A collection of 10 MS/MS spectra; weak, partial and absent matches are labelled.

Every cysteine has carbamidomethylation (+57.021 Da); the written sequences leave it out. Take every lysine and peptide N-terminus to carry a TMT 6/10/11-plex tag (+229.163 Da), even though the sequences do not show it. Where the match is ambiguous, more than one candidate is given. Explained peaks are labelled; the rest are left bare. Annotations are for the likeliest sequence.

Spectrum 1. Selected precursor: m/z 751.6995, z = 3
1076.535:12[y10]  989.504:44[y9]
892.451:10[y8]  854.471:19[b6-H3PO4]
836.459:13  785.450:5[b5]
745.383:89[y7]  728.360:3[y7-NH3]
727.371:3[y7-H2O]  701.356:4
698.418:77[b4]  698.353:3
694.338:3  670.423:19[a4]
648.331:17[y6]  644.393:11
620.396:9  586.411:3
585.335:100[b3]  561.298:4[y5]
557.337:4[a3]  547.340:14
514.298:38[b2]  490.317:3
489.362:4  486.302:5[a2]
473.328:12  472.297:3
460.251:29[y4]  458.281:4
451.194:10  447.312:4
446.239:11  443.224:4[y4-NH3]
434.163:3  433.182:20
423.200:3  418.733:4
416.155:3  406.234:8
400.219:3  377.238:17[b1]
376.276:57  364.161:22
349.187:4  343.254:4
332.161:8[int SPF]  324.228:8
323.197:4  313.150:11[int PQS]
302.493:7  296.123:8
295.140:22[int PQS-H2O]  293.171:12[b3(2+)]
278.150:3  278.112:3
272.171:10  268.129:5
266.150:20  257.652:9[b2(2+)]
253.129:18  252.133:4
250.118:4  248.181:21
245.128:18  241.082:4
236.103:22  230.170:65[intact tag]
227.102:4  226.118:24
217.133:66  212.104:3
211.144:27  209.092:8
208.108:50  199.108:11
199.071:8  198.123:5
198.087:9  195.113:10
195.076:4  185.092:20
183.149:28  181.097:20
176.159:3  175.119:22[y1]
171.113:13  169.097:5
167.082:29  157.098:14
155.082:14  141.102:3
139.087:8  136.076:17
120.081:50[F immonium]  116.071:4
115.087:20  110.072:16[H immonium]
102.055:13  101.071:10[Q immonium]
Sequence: FHALSS(+79.97)PQSPFPSTPTSR
Assignment confidence: fairly high
Alternatives: FHALSSPQS(+79.97)PFPSTPTSR - very low
The peaks do not settle the modification site.
Elemental formula: C95[13C]4H151N25[15N]O32P; Theoretical neutral mass: 2252.0830 Da

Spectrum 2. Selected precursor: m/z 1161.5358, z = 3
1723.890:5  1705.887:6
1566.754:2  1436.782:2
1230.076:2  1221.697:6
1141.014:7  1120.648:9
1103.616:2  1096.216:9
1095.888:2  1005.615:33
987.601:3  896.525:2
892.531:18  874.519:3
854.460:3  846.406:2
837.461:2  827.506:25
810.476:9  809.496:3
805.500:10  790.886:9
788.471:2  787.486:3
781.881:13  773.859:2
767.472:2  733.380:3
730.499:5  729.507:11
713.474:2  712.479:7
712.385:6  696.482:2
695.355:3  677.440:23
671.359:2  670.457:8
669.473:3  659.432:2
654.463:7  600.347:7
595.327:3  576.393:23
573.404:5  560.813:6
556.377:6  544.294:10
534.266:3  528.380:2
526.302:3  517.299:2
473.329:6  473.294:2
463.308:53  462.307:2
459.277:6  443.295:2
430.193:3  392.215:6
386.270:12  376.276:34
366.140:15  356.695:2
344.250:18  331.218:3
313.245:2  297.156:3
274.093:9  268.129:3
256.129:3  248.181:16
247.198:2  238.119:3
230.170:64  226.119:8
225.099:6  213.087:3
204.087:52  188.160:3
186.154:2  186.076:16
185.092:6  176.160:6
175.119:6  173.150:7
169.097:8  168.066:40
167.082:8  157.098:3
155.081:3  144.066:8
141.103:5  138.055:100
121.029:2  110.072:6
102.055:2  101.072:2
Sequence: not identified

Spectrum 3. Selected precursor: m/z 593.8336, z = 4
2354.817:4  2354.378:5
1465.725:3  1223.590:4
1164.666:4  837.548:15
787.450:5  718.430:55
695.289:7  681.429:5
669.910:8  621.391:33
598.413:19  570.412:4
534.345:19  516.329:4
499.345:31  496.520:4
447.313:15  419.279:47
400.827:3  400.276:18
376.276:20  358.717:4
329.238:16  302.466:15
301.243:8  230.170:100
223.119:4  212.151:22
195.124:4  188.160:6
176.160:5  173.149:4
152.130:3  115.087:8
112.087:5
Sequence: no reliable match

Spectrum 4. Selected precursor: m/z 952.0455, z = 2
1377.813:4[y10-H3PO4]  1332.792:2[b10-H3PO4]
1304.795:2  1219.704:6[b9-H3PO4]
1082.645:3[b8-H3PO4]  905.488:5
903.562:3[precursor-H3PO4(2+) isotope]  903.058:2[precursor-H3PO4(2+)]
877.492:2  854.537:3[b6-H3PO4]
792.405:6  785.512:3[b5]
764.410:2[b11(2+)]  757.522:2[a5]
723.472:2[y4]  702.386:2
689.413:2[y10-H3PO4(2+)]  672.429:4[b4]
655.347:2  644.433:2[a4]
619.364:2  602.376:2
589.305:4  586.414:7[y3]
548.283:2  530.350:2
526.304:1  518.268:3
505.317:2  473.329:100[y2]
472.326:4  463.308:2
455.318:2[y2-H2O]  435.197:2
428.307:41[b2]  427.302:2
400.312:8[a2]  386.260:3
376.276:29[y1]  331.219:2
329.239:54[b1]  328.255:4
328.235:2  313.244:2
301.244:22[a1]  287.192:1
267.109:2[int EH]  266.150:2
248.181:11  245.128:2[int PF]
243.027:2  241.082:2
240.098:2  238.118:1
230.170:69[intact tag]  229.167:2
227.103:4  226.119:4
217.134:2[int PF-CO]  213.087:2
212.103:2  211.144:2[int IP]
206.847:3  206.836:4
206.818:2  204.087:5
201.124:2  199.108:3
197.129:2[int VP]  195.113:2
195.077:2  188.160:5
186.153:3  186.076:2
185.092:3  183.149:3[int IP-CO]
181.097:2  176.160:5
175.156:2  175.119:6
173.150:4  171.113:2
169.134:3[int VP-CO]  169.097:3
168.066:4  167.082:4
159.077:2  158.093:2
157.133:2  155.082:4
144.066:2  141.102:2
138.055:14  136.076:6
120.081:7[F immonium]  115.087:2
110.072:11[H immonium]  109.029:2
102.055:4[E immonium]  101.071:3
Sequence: VVPFIS(+79.97)VEHIPK
Assignment confidence: high
Alternatives: nothing close
Elemental formula: C82[13C]8H146N17[15N]2O23P; Theoretical neutral mass: 1902.0786 Da

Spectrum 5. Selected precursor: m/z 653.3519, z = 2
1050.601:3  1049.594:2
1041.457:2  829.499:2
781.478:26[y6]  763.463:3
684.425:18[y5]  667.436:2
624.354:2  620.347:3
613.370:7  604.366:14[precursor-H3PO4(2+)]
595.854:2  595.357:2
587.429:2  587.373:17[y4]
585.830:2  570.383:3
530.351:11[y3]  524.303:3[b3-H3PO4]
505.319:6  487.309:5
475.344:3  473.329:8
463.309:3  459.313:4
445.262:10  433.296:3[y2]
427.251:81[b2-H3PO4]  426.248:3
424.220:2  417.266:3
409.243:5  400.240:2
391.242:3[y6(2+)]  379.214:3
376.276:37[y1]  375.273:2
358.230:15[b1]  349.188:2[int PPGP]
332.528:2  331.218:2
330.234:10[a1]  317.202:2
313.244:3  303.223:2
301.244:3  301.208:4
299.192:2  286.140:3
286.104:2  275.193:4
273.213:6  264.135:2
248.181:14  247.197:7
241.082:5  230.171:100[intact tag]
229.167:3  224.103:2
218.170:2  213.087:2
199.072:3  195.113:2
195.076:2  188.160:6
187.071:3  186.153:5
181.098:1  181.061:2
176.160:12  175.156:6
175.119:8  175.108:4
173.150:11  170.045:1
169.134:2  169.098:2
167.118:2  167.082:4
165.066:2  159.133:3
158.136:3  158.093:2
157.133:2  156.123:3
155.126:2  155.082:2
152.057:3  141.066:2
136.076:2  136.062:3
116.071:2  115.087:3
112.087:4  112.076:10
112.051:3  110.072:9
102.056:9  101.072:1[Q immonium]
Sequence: QS(+79.97)PPGPGK
Assignment confidence: high
Alternatives: nothing close
Elemental formula: C49[13C]8H95N12[15N]2O18P; Theoretical neutral mass: 1304.6895 Da

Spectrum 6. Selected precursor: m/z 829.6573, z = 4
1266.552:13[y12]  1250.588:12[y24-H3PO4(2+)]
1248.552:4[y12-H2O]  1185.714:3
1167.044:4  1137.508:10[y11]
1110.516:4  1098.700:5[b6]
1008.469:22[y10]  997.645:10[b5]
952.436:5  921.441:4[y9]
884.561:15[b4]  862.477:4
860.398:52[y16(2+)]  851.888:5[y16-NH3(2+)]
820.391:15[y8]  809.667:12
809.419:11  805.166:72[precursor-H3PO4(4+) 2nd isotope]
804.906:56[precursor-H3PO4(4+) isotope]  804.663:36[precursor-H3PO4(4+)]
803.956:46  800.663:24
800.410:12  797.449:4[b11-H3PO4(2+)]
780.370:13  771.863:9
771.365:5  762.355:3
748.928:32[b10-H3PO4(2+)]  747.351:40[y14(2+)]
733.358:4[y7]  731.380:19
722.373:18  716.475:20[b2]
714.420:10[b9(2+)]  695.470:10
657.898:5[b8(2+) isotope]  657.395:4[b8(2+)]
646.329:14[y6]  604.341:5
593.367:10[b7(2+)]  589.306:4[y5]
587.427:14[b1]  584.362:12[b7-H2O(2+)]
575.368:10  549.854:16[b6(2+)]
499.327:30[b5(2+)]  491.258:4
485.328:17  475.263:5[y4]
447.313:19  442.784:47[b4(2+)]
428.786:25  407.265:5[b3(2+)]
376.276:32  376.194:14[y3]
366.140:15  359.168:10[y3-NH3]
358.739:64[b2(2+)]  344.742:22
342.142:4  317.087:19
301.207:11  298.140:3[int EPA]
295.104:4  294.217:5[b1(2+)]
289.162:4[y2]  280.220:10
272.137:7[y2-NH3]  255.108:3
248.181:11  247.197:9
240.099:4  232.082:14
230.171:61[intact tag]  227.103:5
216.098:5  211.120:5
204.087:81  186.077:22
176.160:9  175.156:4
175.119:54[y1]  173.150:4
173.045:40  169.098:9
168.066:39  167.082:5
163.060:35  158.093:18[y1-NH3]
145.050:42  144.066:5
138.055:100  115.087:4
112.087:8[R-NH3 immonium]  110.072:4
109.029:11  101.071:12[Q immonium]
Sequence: KEPAITSQNS(+79.97)PEAREESTSSGNVSNR isolated at M+2
Assignment confidence: high
Alternatives: nothing close
Elemental formula: C126[13C]8H224N39[15N]2O54P; Theoretical neutral mass: 3312.5989 Da

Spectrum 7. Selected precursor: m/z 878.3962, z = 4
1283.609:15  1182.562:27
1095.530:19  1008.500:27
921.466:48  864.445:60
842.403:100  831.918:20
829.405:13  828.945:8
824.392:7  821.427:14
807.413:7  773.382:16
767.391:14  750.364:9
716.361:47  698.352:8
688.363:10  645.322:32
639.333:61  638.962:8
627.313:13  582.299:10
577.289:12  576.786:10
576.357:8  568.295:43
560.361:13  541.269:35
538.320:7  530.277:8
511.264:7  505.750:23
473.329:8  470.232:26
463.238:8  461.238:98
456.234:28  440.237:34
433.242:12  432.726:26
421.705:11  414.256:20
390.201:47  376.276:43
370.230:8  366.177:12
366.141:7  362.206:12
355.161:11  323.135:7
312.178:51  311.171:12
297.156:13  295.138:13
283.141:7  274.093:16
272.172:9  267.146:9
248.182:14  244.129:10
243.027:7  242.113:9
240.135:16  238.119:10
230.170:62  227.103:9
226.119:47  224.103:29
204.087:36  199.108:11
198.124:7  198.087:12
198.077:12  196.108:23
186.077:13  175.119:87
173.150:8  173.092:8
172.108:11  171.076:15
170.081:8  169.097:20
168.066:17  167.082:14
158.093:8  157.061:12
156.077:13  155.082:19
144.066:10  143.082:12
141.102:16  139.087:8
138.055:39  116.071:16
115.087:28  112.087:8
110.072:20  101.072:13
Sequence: unknown

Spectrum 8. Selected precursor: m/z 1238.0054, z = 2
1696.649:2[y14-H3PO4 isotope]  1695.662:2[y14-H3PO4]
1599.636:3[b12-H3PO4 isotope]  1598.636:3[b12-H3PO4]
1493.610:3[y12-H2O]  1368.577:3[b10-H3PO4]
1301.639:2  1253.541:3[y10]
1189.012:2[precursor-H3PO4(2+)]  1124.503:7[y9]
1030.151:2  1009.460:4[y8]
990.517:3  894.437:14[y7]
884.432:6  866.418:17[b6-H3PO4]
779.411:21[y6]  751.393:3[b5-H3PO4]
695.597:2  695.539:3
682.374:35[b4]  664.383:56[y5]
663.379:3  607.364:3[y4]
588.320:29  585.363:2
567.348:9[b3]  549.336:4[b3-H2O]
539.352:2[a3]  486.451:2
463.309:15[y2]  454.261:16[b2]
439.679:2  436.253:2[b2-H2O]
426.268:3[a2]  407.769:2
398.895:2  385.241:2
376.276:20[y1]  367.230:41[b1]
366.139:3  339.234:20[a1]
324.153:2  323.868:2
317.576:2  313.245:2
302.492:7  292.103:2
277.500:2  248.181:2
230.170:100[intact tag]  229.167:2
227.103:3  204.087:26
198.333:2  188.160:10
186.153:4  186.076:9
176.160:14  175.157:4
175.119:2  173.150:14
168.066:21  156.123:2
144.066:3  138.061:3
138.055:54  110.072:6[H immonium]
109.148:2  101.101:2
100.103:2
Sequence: HSLDS(+79.97)DEEEDDDDGGSSK
Assignment confidence: high
Alternatives: nothing close
Elemental formula: C89[13C]8H150N23[15N]2O48P; Theoretical neutral mass: 2474.0012 Da

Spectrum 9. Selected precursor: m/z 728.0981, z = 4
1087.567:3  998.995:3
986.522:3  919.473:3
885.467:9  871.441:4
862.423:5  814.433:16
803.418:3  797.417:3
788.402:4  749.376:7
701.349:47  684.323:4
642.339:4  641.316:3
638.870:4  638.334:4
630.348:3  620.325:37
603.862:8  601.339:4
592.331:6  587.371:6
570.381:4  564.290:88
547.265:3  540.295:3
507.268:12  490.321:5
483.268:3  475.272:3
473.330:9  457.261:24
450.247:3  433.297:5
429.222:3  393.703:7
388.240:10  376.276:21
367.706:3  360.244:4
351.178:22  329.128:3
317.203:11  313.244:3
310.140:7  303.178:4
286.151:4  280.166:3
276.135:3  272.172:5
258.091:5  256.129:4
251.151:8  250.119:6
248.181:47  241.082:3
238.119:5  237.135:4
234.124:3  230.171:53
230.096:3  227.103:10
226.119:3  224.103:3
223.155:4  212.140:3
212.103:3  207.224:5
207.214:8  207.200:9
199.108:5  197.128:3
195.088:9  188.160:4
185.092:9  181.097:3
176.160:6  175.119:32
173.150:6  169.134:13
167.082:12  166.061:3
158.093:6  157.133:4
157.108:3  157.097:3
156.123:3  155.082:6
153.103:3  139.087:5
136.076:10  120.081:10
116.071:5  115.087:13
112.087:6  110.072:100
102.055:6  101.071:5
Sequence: unidentified

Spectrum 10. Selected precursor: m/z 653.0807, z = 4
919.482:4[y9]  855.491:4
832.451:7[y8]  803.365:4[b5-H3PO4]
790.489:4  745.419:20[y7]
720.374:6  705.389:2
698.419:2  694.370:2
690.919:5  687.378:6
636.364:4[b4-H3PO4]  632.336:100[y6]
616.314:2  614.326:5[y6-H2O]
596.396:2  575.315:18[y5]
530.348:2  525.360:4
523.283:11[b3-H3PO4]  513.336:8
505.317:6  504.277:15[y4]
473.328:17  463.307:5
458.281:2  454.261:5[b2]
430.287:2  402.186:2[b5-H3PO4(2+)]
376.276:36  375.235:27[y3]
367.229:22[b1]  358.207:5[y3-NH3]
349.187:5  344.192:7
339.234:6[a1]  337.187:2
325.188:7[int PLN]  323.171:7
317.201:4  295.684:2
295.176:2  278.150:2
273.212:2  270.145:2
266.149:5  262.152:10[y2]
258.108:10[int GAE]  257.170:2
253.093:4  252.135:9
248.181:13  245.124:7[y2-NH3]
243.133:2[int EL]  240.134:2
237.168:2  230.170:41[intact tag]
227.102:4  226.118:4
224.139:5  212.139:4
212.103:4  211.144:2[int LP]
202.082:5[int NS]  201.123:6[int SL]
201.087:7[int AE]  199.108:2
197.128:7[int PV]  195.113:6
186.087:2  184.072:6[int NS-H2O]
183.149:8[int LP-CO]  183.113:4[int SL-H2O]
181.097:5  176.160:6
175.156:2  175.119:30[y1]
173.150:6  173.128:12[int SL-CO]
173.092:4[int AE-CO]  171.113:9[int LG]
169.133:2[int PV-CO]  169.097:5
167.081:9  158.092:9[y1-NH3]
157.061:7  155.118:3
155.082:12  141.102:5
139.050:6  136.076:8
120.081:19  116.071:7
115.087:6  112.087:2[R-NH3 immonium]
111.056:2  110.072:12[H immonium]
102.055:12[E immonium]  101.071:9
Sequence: HSS(+79.97)IS(+79.97)PVRLPLNSSLGAELSR
Assignment confidence: fairly high
Alternatives: HS(+79.97)SIS(+79.97)PVRLPLNSSLGAELSR - very low
The peaks do not settle the modification site.
Elemental formula: C103[13C]4H184N31[15N]O39P2; Theoretical neutral mass: 2608.2978 Da

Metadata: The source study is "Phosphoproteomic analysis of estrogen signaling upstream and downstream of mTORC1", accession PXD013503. The sample was prepared from Homo sapiens. The instrument used was Q Exactive.